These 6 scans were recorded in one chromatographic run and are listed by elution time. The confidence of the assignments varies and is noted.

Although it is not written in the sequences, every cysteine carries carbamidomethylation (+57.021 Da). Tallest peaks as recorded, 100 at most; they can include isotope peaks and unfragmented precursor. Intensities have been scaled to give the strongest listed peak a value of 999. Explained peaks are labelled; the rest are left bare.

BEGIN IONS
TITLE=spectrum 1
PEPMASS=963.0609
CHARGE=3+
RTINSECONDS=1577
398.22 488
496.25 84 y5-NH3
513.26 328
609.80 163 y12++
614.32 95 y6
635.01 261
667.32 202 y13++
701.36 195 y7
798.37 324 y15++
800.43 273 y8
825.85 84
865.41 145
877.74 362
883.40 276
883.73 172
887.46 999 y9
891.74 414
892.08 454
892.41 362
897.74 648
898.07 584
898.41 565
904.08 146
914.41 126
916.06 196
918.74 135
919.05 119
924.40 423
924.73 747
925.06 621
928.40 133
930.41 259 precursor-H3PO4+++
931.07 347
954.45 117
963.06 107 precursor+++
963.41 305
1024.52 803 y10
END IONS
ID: RATS[+79.9663]PSSSVS[+79.9663]GDFDDGHHSVSTPGPSR
Match probability: 0.15
Other candidates: RATS[+79.9663]PSSS[+79.9663]VSGDFDDGHHSVSTPGPSR (0.15); RATS[+79.9663]PS[+79.9663]SSVSGDFDDGHHSVSTPGPSR (0.10); RATS[+79.9663]PSS[+79.9663]SVSGDFDDGHHSVSTPGPSR (0.10); other (0.50)
Neutral mass: 2886.161 Da

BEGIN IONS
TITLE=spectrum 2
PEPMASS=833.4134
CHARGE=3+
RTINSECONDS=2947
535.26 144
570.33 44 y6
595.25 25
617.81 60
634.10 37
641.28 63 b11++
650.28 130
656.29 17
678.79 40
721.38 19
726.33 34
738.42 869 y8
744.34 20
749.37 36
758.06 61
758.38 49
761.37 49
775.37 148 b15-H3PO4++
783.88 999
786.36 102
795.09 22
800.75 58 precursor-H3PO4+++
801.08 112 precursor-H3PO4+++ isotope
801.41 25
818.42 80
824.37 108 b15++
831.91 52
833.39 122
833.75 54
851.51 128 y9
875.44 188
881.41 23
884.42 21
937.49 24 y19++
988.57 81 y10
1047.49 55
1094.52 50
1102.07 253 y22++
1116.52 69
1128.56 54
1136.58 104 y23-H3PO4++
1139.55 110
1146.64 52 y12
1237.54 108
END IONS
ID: KS[+79.9663]PTMEQAVQTASAHLPAPAAVGR
Match probability: 0.85
Other candidates: other (0.15)
Formula: C103H173N32O36PS
Calculated monoisotopic mass: 2497.2149 Da
Bond coverage: 8 of 23
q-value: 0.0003
Neutral mass: 2497.218 Da

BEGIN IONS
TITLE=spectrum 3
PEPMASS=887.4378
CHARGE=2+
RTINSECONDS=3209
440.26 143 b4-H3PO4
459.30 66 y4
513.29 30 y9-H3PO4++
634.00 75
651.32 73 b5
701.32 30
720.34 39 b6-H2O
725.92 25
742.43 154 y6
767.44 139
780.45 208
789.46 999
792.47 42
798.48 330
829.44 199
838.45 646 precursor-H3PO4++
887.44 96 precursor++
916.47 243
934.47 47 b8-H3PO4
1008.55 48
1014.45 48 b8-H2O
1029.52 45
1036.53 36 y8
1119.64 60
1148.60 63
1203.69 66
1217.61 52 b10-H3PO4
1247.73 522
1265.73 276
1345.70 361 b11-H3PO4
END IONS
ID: RTS[+79.9663]IISLT[+79.9663]PWKPSK
Match probability: 0.40
Other candidates: RT[+79.9663]SIISLT[+79.9663]PWKPSK (0.25); RTS[+79.9663]IIS[+79.9663]LTPWKPSK (0.15); RT[+79.9663]SIIS[+79.9663]LTPWKPSK (0.10)
Neutral mass: 1772.861 Da

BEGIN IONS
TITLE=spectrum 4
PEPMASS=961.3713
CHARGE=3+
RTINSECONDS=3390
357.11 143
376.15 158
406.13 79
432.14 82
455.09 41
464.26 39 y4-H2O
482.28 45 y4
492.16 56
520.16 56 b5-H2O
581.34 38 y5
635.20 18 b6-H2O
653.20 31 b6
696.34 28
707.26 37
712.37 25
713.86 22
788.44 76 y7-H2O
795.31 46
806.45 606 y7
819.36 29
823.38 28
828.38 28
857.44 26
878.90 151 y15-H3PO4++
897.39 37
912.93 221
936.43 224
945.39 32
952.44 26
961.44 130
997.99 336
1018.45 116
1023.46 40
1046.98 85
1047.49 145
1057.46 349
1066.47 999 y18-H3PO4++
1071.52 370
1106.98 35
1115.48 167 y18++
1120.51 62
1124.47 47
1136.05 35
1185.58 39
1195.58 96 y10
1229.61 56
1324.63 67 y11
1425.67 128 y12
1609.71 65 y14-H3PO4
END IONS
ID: DGDSYDPYDFS[+79.9663]DTEEEMPQVHTPK
Match probability: 0.85
Other candidates: DGDSYDPYDFSDT[+79.9663]EEEMPQVHTPK (0.05)
Formula: C120H169N28O51PS
Calculated monoisotopic mass: 2881.0950 Da
Bond coverage: 7 of 23
Neutral mass: 2881.092 Da

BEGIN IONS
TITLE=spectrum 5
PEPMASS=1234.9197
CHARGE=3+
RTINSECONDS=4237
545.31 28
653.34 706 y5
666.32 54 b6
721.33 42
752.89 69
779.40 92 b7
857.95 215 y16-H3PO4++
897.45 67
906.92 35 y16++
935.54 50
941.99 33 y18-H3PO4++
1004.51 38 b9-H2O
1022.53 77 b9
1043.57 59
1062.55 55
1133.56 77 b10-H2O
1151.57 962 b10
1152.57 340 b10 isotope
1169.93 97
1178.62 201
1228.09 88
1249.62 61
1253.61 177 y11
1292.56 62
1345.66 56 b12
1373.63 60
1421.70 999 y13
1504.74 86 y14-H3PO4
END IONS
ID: ESQLAHIKDEPPPLS[+79.9663]PAPLT[+79.9663]PATPSSLDPFFSR
Match probability: 0.90
Formula: C161H250N40O56P2
Calculated monoisotopic mass: 3701.7420 Da
Bond coverage: 9 of 32
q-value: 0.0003
Neutral mass: 3701.737 Da

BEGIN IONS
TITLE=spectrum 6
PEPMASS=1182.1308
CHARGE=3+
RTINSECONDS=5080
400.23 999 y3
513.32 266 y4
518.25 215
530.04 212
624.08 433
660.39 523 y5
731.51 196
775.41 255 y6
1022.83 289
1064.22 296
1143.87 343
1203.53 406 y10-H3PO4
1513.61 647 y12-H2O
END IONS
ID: T[+79.9663]FAPLPEFEQEEDDGEVTEDS[+79.9663]DEDFIQPR
Match probability: 0.35
Other candidates: TFAPLPEFEQEEDDGEVT[+79.9663]EDS[+79.9663]DEDFIQPR (0.25); other (0.40)
Neutral mass: 3543.371 Da

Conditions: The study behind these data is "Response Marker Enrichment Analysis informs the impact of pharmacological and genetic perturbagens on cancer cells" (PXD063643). The origin of the sample is Homo sapiens. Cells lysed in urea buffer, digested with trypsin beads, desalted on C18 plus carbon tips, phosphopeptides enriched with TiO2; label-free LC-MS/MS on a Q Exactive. Sample conditions: strain: MV4-11; material: acute myeloid leukaemia cell line cells; health: acute myeloid leukaemia; treatment: cytarabine; dose: 2 µM; time: 24 h; extract: phosphopeptide enrichment (TiO2). Protease used: trypsin. Instrument for these spectra: Q Exactive.